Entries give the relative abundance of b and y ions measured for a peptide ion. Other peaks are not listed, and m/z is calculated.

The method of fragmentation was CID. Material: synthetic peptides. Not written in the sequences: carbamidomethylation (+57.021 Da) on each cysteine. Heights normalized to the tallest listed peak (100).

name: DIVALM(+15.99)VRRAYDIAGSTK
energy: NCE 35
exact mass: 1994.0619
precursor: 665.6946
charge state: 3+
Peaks
229.1183  7 [b2], 248.1605  5 [y2], 328.1867  5 [b3],
335.1925  3 [y3], 346.1847  1 [y7++], 392.2140  5 [y4],
399.2238  5 [b4], 463.2349  6 [y9++], 463.2511  6 [y5],
512.3079  1 [b5], 535.8106  9 [b9++], 541.2855  10 [y10++],
571.3292  4 [b10++], 576.3351  46 [y6], 619.3360  7 [y11++],
652.8608  15 [b11++], 659.3433  5 [b6], 668.8702  1 [y12++],
691.3621  5 [y7], 710.3743  100 [b12++], 742.3879  8 [y13++],
758.4117  8 [b7], 802.4349  27 [b14++], 830.9456  13 [b15++],
834.4485  20 [y15++], 854.4254  12 [y8], 874.4616  38 [b16++],
883.9827  52 [y16++], 914.5128  5 [b8], 924.9855  73 [b17++],
925.4625  73 [y9], 940.5248  2 [y17++], 1070.6139  2 [b9],
1081.5636  1 [y10], 1141.6510  1 [b10], 1237.6648  1 [y11],
1336.7332  1 [y12], 1419.7413  1 [b12]

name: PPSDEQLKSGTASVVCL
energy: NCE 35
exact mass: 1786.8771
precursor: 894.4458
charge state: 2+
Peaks
282.1448  3 [b3], 292.1326  20 [y2], 391.2010  15 [y3],
397.1718  46 [b4], 448.2296  2 [b8++], 490.2694  5 [y4],
491.7456  3 [b9++], 511.2710  3 [y10++], 520.2563  2 [b10++],
526.2144  27 [b5], 577.3014  10 [y5], 606.2988  8 [b12++],
648.3385  16 [y6], 649.8148  4 [b13++], 654.2729  32 [b6],
696.3636  5 [y13++], 699.3490  29 [b14++], 748.8832  61 [b15++],
749.3862  61 [y7], 753.8771  7 [y14++], 767.3570  100 [b7],
797.3931  7 [y15++], 806.4077  14 [y8], 828.8985  80 [b16++],
845.9194  23 [y16++], 895.4520  2 [b8], 982.4840  15 [b9],
1021.5347  33 [y10], 1039.5055  8 [b10], 1134.6188  11 [y11],
1140.5531  20 [b11], 1211.5902  44 [b12], 1262.6772  11 [y12],
1298.6223  23 [b13], 1391.7198  21 [y13], 1397.6907  55 [b14],
1496.7592  47 [b15], 1506.7468  2 [y14], 1593.7788  3 [y15],
1656.7898  1 [b16], 1690.8317  3 [y16]

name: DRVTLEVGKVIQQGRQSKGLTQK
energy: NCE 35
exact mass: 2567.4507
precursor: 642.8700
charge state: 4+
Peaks
186.1055  2 [b3++], 245.1552  1 [y4++], 254.4887  1 [y7+++],
272.1353  2 [b2], 275.1714  2 [y2], 293.1714  1 [b5++],
297.1749  1 [y8+++], 349.2086  2 [y9+++], 368.2158  1 [y10+++],
371.2037  2 [b3], 376.2191  5 [y3], 381.2294  1 [y7++],
404.2433  1 [b11+++], 407.2269  2 [b7++], 410.9019  1 [y11+++],
435.7376  2 [b8++], 445.2587  1 [y8++], 472.2514  5 [b4],
489.3031  3 [y4], 499.7851  4 [b9++], 523.3093  2 [y9++],
524.3057  9 [y14+++], 546.3246  9 [y5], 549.3193  28 [b10++],
551.8200  7 [y10++], 560.6566  13 [b15+++], 567.0040  13 [y15+++],
585.3355  15 [b5], 586.0111  15 [y16+++], 603.3428  7 [b16+++],
615.8493  16 [y11++], 619.0339  75 [y17+++], 632.3535  10 [b17+++],
669.8906  3 [b12++], 674.4196  4 [y6], 675.0518  14 [b18+++],
679.8786  21 [y12++], 714.3781  69 [b6], 731.7536  25 [b20+++],
733.4254  9 [y20+++], 733.9199  8 [b13++], 736.4206  86 [y13++],
761.4516  6 [y7], 762.4307  2 [b14++], 765.4362  21 [b21+++],
766.4482  14 [y21+++], 785.9548  100 [y14++], 808.1223  40 [b22+++],
813.4465  35 [b7], 818.4819  2 [y22+++], 840.4812  4 [b15++],
850.0023  13 [y15++], 870.4680  28 [b8], 878.5131  38 [y16++],
889.5101  3 [y8], 904.5105  3 [b16++], 928.0472  5 [y17++],
948.0265  2 [b17++], 992.5685  1 [y18++], 998.5629  11 [b9],
1012.0740  2 [b18++], 1040.5847  1 [b19++], 1045.6113  4 [y9],
1049.1106  2 [y19++], 1097.6313  2 [b10], 1099.6344  1 [y20++],
1102.6327  1 [y10], 1147.6506  11 [b21++], 1210.7155  1 [b11],
1211.6799  1 [b22++], 1227.2191  1 [y22++], 1230.6913  1 [y11],
1338.7739  1 [b12], 1358.7499  1 [y12]

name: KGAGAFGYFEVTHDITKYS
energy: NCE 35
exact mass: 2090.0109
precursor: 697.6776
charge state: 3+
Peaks
257.1608  1 [b3], 266.6476  1 [b6++], 269.1132  10 [y2],
295.1583  1 [b7++], 314.1823  1 [b4], 363.6871  1 [y6++],
385.2194  2 [b5], 397.2082  6 [y3], 432.2165  7 [y7++],
450.2242  1 [b9++], 482.7404  5 [y8++], 498.2558  6 [y4],
514.7454  3 [b10++], 532.2745  9 [y9++], 532.2878  9 [b6],
564.2797  1 [b11++], 589.3093  3 [b7], 596.7958  3 [y10++],
611.3399  6 [y5], 614.8035  5 [b12++], 670.3301  6 [y11++],
683.3329  4 [b13++], 726.3668  11 [y6], 740.8464  35 [b14++],
752.3726  9 [b8], 780.3724  3 [y13++], 797.3884  41 [b15++],
847.9123  60 [b16++], 853.9067  6 [y14++], 863.4258  11 [y7],
889.4252  1 [y15++], 899.4410  7 [b9], 911.9598  100 [b17++],
917.9360  4 [y16++], 953.4545  7 [y17++], 964.4734  10 [y8],
981.9653  57 [y18++], 993.4915  2 [b18++], 1028.4836  12 [b10],
1063.5419  3 [y9], 1127.5520  6 [b11], 1192.5845  1 [y10],
1228.5997  7 [b12], 1339.6528  1 [y11], 1365.6586  1 [b13],
1480.6855  1 [b14], 1502.7162  1 [y12], 1559.7377  1 [y13],
1593.7697  1 [b15], 1694.8173  1 [b16]

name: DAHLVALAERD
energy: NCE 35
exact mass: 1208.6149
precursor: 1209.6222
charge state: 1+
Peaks
419.1885  1 [y3], 437.2143  3 [b4], 490.2256  1 [y4],
536.2827  5 [b5], 603.3097  1 [y5], 607.3198  8 [b6],
674.3468  2 [y6], 720.4039  7 [b7], 773.4152  2 [y7],
791.4410  6 [b8], 886.4993  1 [y8], 920.4836  5 [b9],
1023.5582  3 [y9], 1076.5847  16 [b10], 1094.5953  100 [y10]

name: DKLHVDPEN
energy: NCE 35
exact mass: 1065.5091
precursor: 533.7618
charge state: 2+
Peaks
244.1292  9 [b2], 262.1034  2 [y2], 297.1739  1 [b5++],
354.6874  1 [b6++], 357.2133  6 [b3], 359.1561  91 [y3],
403.2138  1 [b7++], 412.2009  1 [y7++], 467.7351  55 [b8++],
474.1831  52 [y4], 476.2484  14 [y8++], 494.2722  34 [b4],
573.2515  14 [y5], 593.3406  59 [b5], 708.3675  100 [b6],
710.3104  14 [y6], 805.4203  2 [b7], 823.3945  13 [y7],
934.4629  29 [b8], 951.4894  1 [y8]

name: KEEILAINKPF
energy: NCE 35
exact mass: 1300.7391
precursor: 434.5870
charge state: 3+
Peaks
166.0863  2 [y1], 196.1206  1 [y3++], 250.6394  1 [b4++],
253.1421  3 [y4++], 258.1448  1 [b2], 263.1390  3 [y2],
307.1814  23 [b5++], 309.6841  57 [y5++], 342.7000  35 [b6++],
345.2027  65 [y6++], 387.1874  1 [b3], 391.2340  7 [y3],
399.2420  31 [b7++], 401.7447  8 [y7++], 456.2635  3 [b8++],
458.2867  1 [y8++], 500.2715  45 [b4], 505.2769  100 [y4],
520.3110  3 [b9++], 568.8373  7 [b10++], 587.3293  1 [y10++],
613.3555  65 [b5], 618.3610  55 [y5], 684.3926  79 [b6],
689.3981  41 [y6], 797.4767  2 [b7], 802.4822  1 [y7],
911.5197  1 [b8], 1039.6146  1 [b9]